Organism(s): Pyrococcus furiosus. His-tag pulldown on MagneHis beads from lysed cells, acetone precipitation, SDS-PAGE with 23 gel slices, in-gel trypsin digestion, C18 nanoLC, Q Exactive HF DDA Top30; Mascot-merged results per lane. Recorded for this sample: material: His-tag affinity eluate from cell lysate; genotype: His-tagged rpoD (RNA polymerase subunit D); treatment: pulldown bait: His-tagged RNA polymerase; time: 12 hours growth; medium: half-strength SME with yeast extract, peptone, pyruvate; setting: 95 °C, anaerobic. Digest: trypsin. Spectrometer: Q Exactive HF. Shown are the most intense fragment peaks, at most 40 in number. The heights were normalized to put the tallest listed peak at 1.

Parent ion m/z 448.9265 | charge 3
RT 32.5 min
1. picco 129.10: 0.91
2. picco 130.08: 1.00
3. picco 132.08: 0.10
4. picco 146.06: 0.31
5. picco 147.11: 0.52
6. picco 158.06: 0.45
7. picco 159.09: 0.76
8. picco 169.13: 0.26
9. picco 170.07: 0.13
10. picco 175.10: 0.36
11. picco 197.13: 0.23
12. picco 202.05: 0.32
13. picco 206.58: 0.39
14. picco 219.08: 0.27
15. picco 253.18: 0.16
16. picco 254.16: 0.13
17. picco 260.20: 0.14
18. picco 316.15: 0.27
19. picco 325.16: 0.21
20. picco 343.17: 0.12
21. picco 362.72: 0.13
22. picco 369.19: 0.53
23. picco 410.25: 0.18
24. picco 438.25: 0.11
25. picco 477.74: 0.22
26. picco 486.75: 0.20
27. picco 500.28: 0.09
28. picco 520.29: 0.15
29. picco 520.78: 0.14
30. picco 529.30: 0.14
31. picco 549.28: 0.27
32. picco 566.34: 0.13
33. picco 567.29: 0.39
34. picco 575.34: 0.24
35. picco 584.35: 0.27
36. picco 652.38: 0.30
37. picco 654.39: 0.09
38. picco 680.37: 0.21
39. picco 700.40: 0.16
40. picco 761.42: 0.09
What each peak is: [(147.11, "y1 +K"), (260.20, "y2 +I"), (575.34, "y5 +SDL"), (761.42, "y6 +W"), (343.17, "b3 +EGR"), (584.35, "b5 +LK"), (486.75, "b8 2+ +WSD"), (129.10, "y1-H2O"), (325.16, "b3-H2O"), (438.25, "b4-H2O"), (566.34, "b5-H2O"), (477.74, "b8-H2O 2+"), (316.15, "internal SDL"), (159.09, "immonium W")]
Peptide: EGRLKWSDLIK (99%)
Modifications: none
Calculated monoisotopic mass: 1343.7561 Da
Precursor error: +1.1 ppm
Source protein: DNA-directed RNA polymerase subunit beta (PF1564, Q8U0M3)
Position in protein: 596-606
Species: Pyrococcus furiosus
Stretches of unproven order: E1-R3, L4-K5, S7-D8